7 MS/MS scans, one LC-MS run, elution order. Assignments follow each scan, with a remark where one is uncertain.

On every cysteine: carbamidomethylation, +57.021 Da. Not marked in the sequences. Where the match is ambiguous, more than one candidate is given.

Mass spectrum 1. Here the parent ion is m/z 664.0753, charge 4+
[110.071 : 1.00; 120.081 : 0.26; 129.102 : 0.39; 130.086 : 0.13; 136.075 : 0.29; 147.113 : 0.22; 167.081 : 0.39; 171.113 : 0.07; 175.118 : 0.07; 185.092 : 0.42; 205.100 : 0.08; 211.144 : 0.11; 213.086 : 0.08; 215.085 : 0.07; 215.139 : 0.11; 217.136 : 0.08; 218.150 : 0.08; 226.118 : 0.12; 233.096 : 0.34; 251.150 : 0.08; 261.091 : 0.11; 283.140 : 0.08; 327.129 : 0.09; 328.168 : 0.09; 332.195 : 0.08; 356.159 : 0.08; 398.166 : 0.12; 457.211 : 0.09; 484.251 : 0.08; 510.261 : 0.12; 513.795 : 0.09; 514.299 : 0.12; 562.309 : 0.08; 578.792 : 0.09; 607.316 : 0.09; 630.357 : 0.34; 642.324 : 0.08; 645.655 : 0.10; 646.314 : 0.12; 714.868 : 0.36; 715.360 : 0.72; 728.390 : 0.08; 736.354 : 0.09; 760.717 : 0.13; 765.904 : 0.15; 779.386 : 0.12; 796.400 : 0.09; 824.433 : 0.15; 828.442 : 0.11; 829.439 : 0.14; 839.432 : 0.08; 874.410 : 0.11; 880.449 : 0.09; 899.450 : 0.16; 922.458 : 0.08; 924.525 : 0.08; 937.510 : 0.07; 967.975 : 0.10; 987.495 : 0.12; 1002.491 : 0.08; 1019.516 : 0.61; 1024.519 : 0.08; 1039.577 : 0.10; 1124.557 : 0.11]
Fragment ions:
110.071: immonium H
129.102: y(1)-H2O
130.086: y(1)-NH3
136.075: immonium Y
147.113: y(1)
233.096: a(2)
261.091: b(2)
356.159: b(3)-H2O
457.211: b(4)-H2O
484.251: internal-PSGNK
510.261: y(9)++
578.792: y(10)++
630.357: y(6)
645.655: y(16)+++
760.717: y(19)+++
899.450: y(15)++
922.458: y(8)
967.975: y(16)++
1002.491: y(9)-NH3
1019.516: y(9)
1024.519: y(17)++
Best match: EMITMLHYDLLHHPYEPSGNKK
Confidence: fairly confident
Mods: none
Molecular formula: C119H181N31O34S2
Intensity explained: 44%
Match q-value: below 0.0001
Precursor neutral mass: 2652.272 Da
Probably co-isolated: DPNAYPQEHLYVMVNAK, charge 3, m/z 663.65; its peaks: b(2) 213.086, y(2) 218.150, b(3) 327.129, y(3) 332.195, b(4) 398.166, y(7) 824.433

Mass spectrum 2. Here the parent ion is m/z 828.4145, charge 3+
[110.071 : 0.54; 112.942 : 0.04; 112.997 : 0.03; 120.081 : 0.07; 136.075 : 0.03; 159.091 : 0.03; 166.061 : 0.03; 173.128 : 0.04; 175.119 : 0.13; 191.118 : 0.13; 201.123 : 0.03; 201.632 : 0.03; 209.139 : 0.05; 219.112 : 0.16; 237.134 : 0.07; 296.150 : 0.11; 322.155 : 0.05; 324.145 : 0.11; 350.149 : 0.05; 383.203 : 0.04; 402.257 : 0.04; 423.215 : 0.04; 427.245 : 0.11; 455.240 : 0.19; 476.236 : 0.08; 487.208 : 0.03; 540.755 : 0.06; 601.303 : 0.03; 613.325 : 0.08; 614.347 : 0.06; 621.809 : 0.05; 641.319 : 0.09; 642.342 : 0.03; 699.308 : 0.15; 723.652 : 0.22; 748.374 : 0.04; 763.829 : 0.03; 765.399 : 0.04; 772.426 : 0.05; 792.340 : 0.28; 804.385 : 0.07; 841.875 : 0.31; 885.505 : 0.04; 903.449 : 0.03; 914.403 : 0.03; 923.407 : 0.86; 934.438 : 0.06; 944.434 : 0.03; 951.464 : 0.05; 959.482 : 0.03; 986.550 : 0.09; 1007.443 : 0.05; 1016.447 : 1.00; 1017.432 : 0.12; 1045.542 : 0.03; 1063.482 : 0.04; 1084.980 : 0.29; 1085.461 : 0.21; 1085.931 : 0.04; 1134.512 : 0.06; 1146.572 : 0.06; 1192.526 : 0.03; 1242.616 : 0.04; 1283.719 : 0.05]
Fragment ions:
175.119: y(1)
944.434: b(8)
959.482: y(9)
Best match: TARDEEIELVDPGVSSPEAEALR
Confidence: tentative
Also possible: LFDSTIADEGTWTLEDRKMVR - doubtful
More than one sequence is compatible with the scan.
Precursor neutral mass: 2482.222 Da

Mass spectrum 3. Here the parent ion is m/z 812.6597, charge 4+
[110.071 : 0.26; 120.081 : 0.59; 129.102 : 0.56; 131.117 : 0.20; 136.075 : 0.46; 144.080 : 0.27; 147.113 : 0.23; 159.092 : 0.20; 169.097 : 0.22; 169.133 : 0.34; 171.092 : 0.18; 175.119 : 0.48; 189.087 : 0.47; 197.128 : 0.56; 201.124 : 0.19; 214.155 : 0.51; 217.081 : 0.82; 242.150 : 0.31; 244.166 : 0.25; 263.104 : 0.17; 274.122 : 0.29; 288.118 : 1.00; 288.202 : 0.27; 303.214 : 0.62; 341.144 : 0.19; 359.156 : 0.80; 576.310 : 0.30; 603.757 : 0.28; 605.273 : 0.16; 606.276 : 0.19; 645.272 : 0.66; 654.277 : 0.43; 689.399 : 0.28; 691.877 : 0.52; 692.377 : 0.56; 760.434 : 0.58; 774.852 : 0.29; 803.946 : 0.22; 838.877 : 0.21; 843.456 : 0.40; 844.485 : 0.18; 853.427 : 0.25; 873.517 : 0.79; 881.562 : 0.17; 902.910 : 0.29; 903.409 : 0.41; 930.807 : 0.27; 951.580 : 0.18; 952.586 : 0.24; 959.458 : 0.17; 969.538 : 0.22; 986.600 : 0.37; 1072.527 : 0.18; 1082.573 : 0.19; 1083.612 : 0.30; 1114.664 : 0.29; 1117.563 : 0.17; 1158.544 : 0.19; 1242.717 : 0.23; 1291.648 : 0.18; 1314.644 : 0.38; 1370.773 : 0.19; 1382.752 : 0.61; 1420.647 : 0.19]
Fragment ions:
110.071: immonium H
159.092: immonium W
175.119: y(1)
189.087: a(2)
217.081: b(2)
242.150: internal-AAV
288.118: b(3)
303.214: y(2)
341.144: b(4)-H2O
359.156: b(4)
576.310: y(5)
689.399: y(6)
760.434: y(7)
873.517: y(8)
930.807: y(24)+++
986.600: y(9)
1114.664: y(10)
1242.717: y(11)
1370.773: y(12)
Best match: SEAAVPPWVESHDEETIQQQILALSADKR
Confidence: confident
Mods: none
Molecular formula: C141H223N39O49
Intensity explained: 38%
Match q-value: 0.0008
Precursor neutral mass: 3246.610 Da

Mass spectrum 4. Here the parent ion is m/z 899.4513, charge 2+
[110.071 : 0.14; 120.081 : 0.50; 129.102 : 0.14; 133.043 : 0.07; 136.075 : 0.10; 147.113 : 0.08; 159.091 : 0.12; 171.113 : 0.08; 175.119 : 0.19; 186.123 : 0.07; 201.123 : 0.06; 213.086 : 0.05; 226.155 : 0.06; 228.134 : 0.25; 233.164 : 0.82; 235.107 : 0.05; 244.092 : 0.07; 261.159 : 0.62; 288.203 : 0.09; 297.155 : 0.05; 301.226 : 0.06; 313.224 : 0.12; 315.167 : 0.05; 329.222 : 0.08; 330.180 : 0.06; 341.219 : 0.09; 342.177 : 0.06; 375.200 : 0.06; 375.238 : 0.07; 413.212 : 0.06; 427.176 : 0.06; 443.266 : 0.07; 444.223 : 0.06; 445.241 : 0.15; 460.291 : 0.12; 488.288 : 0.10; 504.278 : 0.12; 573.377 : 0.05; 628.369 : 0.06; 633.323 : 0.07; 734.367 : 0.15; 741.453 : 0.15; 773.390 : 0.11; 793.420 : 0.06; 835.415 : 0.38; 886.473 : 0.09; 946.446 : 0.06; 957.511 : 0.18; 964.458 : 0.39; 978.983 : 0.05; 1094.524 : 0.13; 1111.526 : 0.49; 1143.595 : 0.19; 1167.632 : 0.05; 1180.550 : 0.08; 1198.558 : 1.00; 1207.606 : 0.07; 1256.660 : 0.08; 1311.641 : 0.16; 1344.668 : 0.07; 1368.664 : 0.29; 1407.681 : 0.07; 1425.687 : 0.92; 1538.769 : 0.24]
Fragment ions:
110.071: immonium H
120.081: immonium F
159.091: immonium W
175.119: y(1)
244.092: b(2)
288.203: y(2)
793.420: y(7)
1094.524: y(9)
1207.606: y(10)
1344.668: y(11)
Best match: ENPIHIWDAFTGELR
Confidence: fairly confident
Mods: none
Molecular formula: C82H120N22O24
Intensity explained: 13%
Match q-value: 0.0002
Precursor neutral mass: 1796.888 Da
Probably co-isolated: LFIGGLSFETTEESLR, charge 2, m/z 899.96; its peaks: b(2) 261.159, b(5) 488.288, y(4) 504.278, y(5) 633.323, y(6) 734.367, y(7) 835.415, y(8) 964.458, y(9) 1111.526, y(10) 1198.558, y(11) 1311.641, y(12) 1368.664, y(13) 1425.687, y(14) 1538.769

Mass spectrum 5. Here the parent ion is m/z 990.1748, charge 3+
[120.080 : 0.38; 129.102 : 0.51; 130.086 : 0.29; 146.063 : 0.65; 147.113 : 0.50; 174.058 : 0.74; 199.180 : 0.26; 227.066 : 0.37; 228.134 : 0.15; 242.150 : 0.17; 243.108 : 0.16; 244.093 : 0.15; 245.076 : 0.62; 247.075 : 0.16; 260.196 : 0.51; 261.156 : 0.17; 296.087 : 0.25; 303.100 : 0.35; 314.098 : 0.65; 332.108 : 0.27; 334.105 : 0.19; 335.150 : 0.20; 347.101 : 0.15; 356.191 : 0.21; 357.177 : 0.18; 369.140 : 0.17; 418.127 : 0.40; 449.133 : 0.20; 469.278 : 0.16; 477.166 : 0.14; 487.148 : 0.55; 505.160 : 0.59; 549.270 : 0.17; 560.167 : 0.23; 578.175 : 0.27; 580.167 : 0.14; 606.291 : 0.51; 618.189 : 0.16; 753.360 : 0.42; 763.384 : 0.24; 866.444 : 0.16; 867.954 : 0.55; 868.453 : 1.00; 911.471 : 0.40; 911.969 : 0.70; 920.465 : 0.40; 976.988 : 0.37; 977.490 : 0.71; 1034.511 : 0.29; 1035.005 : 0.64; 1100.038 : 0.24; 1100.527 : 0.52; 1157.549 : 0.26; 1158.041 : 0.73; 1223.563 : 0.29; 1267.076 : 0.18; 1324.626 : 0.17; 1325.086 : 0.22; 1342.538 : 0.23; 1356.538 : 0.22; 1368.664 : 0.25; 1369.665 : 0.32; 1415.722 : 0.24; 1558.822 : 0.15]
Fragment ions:
120.080: immonium F
129.102: y(1)-H2O
130.086: y(1)-NH3
147.113: y(1)
199.180: a(2)
261.156: y(2)
469.278: b(4)
1415.722: y(12)
Best match: ILQNIQVFDFTFSPEEMKQLDALNK
Confidence: tentative
Precursor neutral mass: 2967.503 Da

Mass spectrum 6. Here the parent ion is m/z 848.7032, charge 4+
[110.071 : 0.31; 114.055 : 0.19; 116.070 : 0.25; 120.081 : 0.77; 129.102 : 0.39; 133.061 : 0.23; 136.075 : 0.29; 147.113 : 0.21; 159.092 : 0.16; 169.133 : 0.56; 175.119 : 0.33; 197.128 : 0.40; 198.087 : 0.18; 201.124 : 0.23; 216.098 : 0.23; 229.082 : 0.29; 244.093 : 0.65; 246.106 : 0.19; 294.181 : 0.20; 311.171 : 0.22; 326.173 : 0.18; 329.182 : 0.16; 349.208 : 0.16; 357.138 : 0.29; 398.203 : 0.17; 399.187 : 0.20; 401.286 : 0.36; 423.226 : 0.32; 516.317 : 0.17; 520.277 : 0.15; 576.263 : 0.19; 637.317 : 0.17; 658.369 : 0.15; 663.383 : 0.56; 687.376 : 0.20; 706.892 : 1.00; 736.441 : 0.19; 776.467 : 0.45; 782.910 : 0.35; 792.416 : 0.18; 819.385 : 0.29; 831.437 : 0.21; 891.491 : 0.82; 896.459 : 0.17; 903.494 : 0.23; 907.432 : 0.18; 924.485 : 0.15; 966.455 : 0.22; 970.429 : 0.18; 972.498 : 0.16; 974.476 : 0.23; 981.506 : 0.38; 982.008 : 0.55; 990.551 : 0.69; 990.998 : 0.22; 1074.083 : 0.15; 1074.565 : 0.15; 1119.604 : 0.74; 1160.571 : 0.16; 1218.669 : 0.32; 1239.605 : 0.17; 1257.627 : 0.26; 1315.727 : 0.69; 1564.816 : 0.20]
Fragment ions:
110.071: immonium H
120.081: immonium F
169.133: internal-PV-CO
175.119: y(1)
197.128: internal-PV
198.087: b(2)-H2O
201.124: internal-SI
216.098: b(2)
246.106: internal-TSG
294.181: internal-PPV
311.171: b(3)-H2O
326.173: internal-PVE
329.182: b(3)
398.203: b(4)-H2O
399.187: b(4)-NH3
401.286: y(3)
423.226: internal-PPVE
516.317: y(4)
637.317: internal-PPVEVD
658.369: y(11)++
663.383: y(5)
706.892: y(12)++
776.467: y(6)
891.491: y(7)
924.485: b(18)-NH3++
981.506: b(19)-H2O++
982.008: b(19)-NH3++
990.551: y(8)
1119.604: y(9)
1218.669: y(10)
1315.727: y(11)
Best match: QSISPPIPHLHALLTSGDDPPVEVDIFDLLR
Confidence: fairly confident
Mods: none
Molecular formula: C154H243N39O47
Intensity explained: 61%
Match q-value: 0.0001
Precursor neutral mass: 3390.784 Da

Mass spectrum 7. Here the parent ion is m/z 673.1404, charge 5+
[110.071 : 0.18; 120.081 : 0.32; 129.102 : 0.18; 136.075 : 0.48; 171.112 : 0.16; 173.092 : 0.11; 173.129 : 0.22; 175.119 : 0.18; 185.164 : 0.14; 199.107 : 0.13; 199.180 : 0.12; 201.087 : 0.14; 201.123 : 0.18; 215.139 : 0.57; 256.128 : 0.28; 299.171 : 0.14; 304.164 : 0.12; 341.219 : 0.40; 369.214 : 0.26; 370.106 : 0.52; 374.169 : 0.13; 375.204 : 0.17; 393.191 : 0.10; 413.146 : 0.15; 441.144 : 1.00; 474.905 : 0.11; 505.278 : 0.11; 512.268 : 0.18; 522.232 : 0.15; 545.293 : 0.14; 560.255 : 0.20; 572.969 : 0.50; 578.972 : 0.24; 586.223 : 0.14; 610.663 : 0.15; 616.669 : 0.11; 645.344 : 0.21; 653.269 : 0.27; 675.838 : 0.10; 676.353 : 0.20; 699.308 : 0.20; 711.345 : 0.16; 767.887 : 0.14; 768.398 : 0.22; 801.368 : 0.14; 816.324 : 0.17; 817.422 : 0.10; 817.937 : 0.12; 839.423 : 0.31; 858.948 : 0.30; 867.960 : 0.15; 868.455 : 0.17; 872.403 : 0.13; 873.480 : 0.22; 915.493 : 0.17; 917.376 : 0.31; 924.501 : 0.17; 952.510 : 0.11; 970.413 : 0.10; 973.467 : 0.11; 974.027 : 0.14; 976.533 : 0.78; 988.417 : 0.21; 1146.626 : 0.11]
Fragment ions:
110.071: immonium H
136.075: immonium Y
175.119: y(1)
299.171: internal-NLA
341.219: internal-LIN
393.191: y(3)
512.268: b(13)+++
522.232: y(4)
545.293: b(14)+++
578.972: b(15)+++
616.669: b(16)+++
653.269: y(5)
675.838: b(11)++
699.308: y(12)-H2O++
711.345: b(12)++
767.887: b(13)++
816.324: y(6)
817.422: b(14)++
858.948: b(15)-H2O++
867.960: b(15)++
868.455: b(15)++ iso1
915.493: b(16)-H2O++
917.376: y(7)
924.501: b(16)++
970.413: y(8)-H2O
974.027: b(17)++
988.417: y(8)
Best match: HDLINQLQHNHALVTLVAENLATYMESMR
Confidence: confident
Mods: none
Molecular formula: C145H233N43O45S2
Intensity explained: 37%
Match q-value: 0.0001
Precursor neutral mass: 3360.666 Da

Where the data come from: Species of origin: Mus musculus. Protein digestion was performed with trypsin. Fragmentation was carried out by HCD, with Orbitrap Exploris 480 as the instrument.